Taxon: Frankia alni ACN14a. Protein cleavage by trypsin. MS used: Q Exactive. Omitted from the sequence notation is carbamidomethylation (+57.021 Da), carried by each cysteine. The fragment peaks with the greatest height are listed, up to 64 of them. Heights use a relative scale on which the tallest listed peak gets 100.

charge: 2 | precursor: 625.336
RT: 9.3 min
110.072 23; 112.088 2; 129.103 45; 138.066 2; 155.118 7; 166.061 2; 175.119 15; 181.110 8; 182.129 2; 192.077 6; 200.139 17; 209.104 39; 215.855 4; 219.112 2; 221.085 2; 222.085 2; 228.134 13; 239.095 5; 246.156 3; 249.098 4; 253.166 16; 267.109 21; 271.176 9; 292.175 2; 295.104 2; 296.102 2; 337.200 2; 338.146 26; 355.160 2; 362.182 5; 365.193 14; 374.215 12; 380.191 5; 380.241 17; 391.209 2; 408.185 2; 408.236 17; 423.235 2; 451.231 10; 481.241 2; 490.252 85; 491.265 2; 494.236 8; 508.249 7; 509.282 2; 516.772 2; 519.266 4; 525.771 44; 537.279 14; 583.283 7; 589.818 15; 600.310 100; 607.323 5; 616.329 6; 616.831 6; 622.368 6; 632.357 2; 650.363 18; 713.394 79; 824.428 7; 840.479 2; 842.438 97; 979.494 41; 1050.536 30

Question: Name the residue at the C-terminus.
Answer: That is arginine (R).

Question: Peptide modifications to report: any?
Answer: Nope.

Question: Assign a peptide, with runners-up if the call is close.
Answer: AKAHELPEQAR [0.99]

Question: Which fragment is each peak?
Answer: y1 175.119, y2 246.156, y3 374.215, y5 600.310, y6 713.394, y7 842.438, y8 979.494, y8++ 490.252, y9 1050.536, y9++ 525.771, y10++ 589.818, b2 200.139, b3 271.176, b4 408.236, b5 537.279, b6 650.363, y5-NH3 583.283, y7-H2O 824.428, b2-H2O 182.129, b3-H2O 253.166, b4-NH3 391.209, b5-H2O 519.266, b6-H2O 632.357, a4 380.241, a5 509.282, a6 622.368, precursor-H2O++ 616.329, internal AH-CO 181.110, internal AH 209.104, internal HE-H2O 249.098, internal HE 267.109, internal KAH 337.200, internal AHE 338.146, internal PEQ 355.160, internal HEL-H2O 362.182, internal HEL 380.191, internal AHEL 451.231, Imm-H 110.072, Imm-R-NH3 112.088, precursor-H2O++ isotope 616.831

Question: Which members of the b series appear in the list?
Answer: b2, b3, b4, b5 and b6.

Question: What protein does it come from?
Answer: DNA gyrase subunit A (gyrA, Q0RUP1), residues 576 to 586.

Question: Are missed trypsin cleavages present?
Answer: The peptide has 1, after K2.

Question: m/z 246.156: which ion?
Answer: You are looking at y2 at m/z 246.156, which corresponds to the last 2 residues (AR), charge 1+.